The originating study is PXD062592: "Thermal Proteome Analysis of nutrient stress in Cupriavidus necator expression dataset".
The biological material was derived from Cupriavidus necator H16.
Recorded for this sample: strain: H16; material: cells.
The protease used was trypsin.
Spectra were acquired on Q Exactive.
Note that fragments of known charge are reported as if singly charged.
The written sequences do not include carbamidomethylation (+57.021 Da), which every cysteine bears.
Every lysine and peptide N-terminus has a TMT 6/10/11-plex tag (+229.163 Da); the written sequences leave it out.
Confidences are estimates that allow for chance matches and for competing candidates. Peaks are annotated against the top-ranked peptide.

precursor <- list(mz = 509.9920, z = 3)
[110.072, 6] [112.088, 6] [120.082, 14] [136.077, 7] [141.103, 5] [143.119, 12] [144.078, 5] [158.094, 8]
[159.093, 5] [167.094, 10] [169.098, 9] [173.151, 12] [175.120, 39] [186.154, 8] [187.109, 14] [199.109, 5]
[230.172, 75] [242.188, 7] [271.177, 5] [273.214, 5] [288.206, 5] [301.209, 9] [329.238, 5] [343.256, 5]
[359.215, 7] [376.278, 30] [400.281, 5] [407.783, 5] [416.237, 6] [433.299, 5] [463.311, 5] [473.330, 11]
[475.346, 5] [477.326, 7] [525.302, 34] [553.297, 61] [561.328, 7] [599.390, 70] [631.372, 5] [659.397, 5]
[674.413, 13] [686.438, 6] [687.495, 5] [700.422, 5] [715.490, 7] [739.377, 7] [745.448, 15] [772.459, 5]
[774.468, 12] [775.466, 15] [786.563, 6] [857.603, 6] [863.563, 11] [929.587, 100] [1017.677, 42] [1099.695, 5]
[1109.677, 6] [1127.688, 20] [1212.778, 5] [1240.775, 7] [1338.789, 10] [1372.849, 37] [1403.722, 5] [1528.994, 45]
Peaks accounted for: 175.120 y1, 288.206 y2, 599.390 y5, 715.490 b2, 407.783 b3(2+), 929.587 b4, 1127.688 b6, 1240.775 b7, 158.094 y1-NH3, 271.177 y2-NH3, 1109.677 b6-H2O, 687.495 a2, 786.563 a3, 1099.695 a6, 1212.778 a7, 112.088 imm(R-NH3), 230.172 intact tag
Sequence: QKVDPTLLR, probability 99%
Modifications: only the fixed ones
Formula: C63[13C]8H124N16[15N]2O18
Calculated monoisotopic mass: 1526.9550 Da
Intensity explained: 40%
Cleavages seen: 6 of 8